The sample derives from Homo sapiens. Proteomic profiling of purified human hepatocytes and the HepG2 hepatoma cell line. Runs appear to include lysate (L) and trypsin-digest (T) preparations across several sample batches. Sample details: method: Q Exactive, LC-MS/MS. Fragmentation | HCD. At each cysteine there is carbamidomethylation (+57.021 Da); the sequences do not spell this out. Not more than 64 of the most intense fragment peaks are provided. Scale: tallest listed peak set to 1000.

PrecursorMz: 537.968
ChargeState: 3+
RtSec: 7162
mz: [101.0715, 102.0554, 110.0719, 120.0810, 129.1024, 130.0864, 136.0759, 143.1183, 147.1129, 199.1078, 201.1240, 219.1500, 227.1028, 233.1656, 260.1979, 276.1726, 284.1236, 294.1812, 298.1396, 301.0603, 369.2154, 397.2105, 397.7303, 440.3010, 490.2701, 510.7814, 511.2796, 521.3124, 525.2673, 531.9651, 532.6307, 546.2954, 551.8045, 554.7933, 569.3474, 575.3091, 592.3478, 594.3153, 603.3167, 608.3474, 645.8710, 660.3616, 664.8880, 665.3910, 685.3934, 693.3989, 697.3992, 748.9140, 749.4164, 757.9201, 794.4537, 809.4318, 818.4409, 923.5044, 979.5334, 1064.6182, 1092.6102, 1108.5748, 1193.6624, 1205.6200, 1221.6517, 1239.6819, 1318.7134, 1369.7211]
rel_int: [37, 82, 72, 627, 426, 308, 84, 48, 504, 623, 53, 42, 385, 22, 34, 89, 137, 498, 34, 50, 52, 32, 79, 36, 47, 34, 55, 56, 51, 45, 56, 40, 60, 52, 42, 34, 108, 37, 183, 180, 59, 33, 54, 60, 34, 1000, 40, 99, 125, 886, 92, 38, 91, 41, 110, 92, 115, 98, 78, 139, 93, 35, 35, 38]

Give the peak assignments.
147.1129	y1
294.1812	y2
521.3124	y5
592.3478	y6
818.4409	y8
551.8045	y10^2+
608.3474	y11^2+
664.8880	y12^2+
693.3989	y13^2+
757.9201	y14^2+
227.1028	b2
284.1236	b3
397.2105	b4
794.4537	b7
397.7303	b7^2+
510.7814	b9^2+
546.2954	b10^2+
1205.6200	b12
603.3167	b12^2+
1318.7134	b13
129.1024	y1-H2O
130.0864	y1-NH3
276.1726	y2-H2O
748.9140	y14-H2O^2+
594.3153	b12-H2O^2+
199.1078	a2
369.2154	a4
531.9651	p-H2O^3+
298.1396	internal PEA
440.3010	internal GLLR
525.2673	internal PEAGGI
101.0715	immonium Q
102.0554	immonium E
120.0810	immonium F
665.3910	y12^2+ iso1
749.4164	y14-H2O^2+ iso1

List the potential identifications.
PEGLLRQPEAGGIFK
Confidence: 0.99

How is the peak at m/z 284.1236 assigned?
m/z 284.1236 is identified as b3, representing the first 3 residues (PEG), charge 1+.

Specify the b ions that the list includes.
b2, b3, b4, b7, b9, b10, b12 and b13.